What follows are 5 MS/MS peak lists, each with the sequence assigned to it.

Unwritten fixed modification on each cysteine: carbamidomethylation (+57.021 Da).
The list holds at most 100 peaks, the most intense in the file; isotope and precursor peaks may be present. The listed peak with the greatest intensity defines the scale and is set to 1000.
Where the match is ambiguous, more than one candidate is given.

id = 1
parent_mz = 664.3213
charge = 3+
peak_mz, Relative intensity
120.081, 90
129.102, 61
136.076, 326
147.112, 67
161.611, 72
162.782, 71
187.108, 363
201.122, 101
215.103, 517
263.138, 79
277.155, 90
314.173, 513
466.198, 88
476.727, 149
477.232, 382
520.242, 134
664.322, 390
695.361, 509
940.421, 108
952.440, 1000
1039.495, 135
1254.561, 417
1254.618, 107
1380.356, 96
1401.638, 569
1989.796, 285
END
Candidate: DVVYLFGGTSPCPHANTR
Assignment confidence: fairly high
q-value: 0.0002
Assignments: y6 (695.361); y8 (952.440); y8++ (476.727); y9++ (520.242); y12 (1254.561); y13 (1401.638); b2 (215.103); b3 (314.173); b4 (477.232); b10 (1039.495); a2 (187.108); prec+++ (664.322); int VY (263.138); int YL (277.155); F immonium (120.081); Y immonium (136.076)

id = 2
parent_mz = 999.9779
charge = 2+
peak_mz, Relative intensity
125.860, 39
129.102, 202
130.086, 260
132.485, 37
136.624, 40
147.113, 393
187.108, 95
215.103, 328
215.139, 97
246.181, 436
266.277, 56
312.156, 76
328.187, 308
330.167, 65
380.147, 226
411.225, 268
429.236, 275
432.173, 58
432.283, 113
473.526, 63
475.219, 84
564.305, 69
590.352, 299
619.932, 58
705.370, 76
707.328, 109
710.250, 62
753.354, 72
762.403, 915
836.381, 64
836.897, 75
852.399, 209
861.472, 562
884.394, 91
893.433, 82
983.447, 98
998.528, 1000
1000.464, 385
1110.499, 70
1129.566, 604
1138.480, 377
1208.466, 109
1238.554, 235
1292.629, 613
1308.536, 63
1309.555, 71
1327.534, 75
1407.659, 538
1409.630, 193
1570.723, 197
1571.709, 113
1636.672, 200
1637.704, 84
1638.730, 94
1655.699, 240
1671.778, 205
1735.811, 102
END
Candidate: VDLTYDYMHVGDSASVVK
Assignment confidence: high
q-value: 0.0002
Assignments: y1 (147.113); y2 (246.181); y4 (432.283); y6 (590.352); y7 (705.370); y8 (762.403); y9 (861.472); y11 (1129.566); y12 (1292.629); y13 (1407.659); y14 (1570.723); y15 (1671.778); y15++ (836.381); b2 (215.103); b3 (328.187); b4 (429.236); b6 (707.328); b9 (1138.480); y1-H2O (129.102); y1-NH3 (130.086); b4-H2O (411.225); a2 (187.108); a9 (1110.499); int LT (215.139); int DLT-H2O (312.156); int DLT (330.167); int TYD (380.147); int YMH (432.173)

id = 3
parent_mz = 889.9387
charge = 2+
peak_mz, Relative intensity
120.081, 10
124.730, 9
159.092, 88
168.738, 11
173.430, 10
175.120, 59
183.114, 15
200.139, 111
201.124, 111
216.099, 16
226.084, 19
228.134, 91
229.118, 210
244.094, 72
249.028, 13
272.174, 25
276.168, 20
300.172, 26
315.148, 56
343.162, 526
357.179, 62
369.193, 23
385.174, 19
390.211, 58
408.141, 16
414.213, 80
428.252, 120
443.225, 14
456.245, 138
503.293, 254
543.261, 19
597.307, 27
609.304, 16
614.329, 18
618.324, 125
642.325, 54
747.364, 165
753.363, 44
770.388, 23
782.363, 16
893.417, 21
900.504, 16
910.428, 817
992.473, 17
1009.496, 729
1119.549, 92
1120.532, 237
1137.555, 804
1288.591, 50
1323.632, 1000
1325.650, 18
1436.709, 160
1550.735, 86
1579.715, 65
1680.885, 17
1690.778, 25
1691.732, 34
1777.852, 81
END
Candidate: VENLWQVYEDLNTR
Assignment confidence: high
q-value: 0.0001
Assignments: y1 (175.120); y2 (276.168); y3 (390.211); y4 (503.293); y5 (618.324); y6 (747.364); y7 (910.428); y8 (1009.496); y9 (1137.555); y10 (1323.632); y11 (1436.709); b2 (229.118); b3 (343.162); b4 (456.245); b5 (642.325); b6 (770.388); y8-NH3 (992.473); y9-H2O (1119.549); y9-NH3 (1120.532); b6-NH3 (753.363); a2 (201.124); a4 (428.252); a5 (614.329); int NL-CO (200.139); int NT (216.099); int EN-H2O (226.084); int NL (228.134); int EN (244.094); int LW-CO (272.174); int LW (300.172); int WQ (315.148); int ENL (357.179); int YED (408.141); int NLW (414.213); W immonium (159.092)

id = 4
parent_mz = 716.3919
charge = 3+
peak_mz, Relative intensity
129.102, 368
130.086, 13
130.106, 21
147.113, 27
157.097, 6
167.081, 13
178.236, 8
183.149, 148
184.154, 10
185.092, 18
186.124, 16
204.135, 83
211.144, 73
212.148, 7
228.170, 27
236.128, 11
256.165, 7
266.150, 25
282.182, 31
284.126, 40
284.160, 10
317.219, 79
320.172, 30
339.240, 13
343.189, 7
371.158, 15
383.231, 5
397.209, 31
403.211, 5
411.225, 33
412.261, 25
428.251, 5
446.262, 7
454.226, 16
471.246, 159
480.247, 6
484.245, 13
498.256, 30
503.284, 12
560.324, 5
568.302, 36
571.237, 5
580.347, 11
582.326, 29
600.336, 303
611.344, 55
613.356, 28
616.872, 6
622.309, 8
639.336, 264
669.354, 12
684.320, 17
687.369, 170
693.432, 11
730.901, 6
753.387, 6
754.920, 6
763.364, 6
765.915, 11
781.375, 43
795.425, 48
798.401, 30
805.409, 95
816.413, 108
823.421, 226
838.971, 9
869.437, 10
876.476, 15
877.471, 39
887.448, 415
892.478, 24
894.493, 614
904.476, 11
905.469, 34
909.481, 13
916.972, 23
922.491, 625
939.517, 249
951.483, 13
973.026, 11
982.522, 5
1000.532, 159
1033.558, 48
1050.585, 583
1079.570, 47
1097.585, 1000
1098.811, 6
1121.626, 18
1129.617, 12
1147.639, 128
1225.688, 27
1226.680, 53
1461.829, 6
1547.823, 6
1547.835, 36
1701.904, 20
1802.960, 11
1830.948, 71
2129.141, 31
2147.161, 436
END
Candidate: RWQPAPSVKPIAESPGELGK
Assignment confidence: high
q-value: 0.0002
Assignments: y1 (147.113); y2 (204.135); y3 (317.219); y4 (446.262); y5 (503.284); y6 (600.336); y7 (687.369); y8 (816.413); y9 (887.448); y10 (1000.532); y11 (1097.585); y12 (1225.688); y15++ (754.920); y17++ (838.971); b2 (343.189); b3 (471.246); b3++ (236.128); b4 (568.302); b5 (639.336); b5++ (320.172); b7 (823.421); b8 (922.491); b9 (1050.585); b10 (1147.639); b13++ (730.901); b14 (1547.835); b16 (1701.904); b17 (1830.948); y1-H2O (129.102); y1-NH3 (130.086); y2-H2O (186.124); y4-H2O (428.251); y6-H2O (582.326); y7-H2O (669.354); y8-H2O (798.401); y9-H2O (869.437); y10-H2O (982.522); y11-H2O (1079.570); b5-NH3 (622.309); b7-H2O (805.409); b7-H2O++ (403.211); b8-H2O (904.476); b8-NH3 (905.469); b9-NH3 (1033.558); b14-NH3++ (765.915); a5 (611.344); a7 (795.425); a8 (894.493); a17 (1802.960); prec (2147.161); int PS-CO (157.097); int PS-H2O (167.081); int PI-CO (183.149); int PS (185.092); int PI (211.144); int VK (228.170); int PAP (266.150); int PIA (282.182); int PGE (284.126); int PSV (284.160); int KPI (339.240); int ESPG (371.158); int PGEL (397.209); int PIAE (411.225); int PIAES (498.256); int PAPSVK (580.347); y1-H2O 13C (130.106); int PI-CO 13C (184.154); int PI 13C (212.148)

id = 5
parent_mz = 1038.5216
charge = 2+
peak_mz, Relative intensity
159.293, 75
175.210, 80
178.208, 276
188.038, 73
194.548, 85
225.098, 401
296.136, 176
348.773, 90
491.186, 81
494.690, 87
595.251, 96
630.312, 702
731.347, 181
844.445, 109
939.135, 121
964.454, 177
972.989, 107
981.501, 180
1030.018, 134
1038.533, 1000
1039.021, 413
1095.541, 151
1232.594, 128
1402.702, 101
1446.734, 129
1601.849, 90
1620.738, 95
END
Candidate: SHATNQETILHLTPEQEK
Assignment confidence: fairly high
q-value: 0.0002
Assignments: y5 (630.312); y6 (731.347); y7 (844.445); y8 (981.501); b2 (225.098); b3 (296.136); b10 (1095.541); b11 (1232.594); b13 (1446.734); b9-H2O (964.454); prec-NH3++ (1030.018)

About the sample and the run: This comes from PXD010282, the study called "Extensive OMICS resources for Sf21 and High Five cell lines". Species in the dataset: Spodoptera frugiperda and Trichoplusia ni. Proteins were subjected to digestion with trypsin. Note that fragments of known charge are reported as if singly charged.